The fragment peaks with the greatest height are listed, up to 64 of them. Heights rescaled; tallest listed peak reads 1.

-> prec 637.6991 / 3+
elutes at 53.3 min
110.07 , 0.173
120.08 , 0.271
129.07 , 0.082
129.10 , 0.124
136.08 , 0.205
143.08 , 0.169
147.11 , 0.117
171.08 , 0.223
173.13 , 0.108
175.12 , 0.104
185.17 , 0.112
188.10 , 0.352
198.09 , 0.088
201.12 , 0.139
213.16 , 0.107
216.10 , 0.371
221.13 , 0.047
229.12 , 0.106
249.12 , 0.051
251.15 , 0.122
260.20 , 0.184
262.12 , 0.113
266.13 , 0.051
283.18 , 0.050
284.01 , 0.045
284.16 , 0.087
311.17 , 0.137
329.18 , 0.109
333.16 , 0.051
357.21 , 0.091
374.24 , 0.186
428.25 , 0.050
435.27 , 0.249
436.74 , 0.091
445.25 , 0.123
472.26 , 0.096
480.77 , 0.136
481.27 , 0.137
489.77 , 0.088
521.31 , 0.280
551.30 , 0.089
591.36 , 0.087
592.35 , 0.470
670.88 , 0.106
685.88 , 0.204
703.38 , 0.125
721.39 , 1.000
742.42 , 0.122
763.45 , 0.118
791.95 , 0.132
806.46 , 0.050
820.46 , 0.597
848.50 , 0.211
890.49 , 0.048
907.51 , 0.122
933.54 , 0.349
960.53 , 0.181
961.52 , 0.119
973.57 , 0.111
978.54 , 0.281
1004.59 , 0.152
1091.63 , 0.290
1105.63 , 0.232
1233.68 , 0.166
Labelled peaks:
147.11 → y1 +K
260.20 → y2 +L
374.24 → y3 +N
521.31 → y4 +F
592.35 → y5 +A
721.39 → y6 +E
820.46 → y7 +V
933.54 → y8 +L
1004.59 → y9 +A
1105.63 → y10 +T
1233.68 → y11 +Q
685.88 → y12²⁺ +H
742.42 → y13²⁺ +L
791.95 → y14²⁺ +V
848.50 → y15²⁺ +L
216.10 → b2 +NT
329.18 → b3 +L
428.25 → b4 +V
806.46 → b7 +LHQ
907.51 → b8 +T
978.54 → b9 +A
489.77 → b9²⁺
1091.63 → b10 +L
129.10 → y1-H2O
357.21 → y3-NH3
703.38 → y6-H2O
198.09 → b2-H2O
311.17 → b3-H2O
445.25 → b8-H2O²⁺
960.53 → b9-H2O
480.77 → b9-H2O²⁺
188.10 → a2
185.17 → internal LV-CO
201.12 → internal VE-CO
213.16 → internal LV
229.12 → internal VE
251.15 → internal LH
262.12 → internal FN
266.13 → internal HQ
333.16 → internal AFN
110.07 → immonium H
120.08 → immonium F
481.27 → b9-H2O²⁺ M+1
Best candidate: NTLVLHQTALVEAFNLK, probability 99%
Modifications: none
Precursor mass error: +6.8 ppm
Bond coverage: 15 of 16
Measured neutral mass: 1910.075 Da

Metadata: Species of origin: Homo sapiens. Fragmentation method: HCD.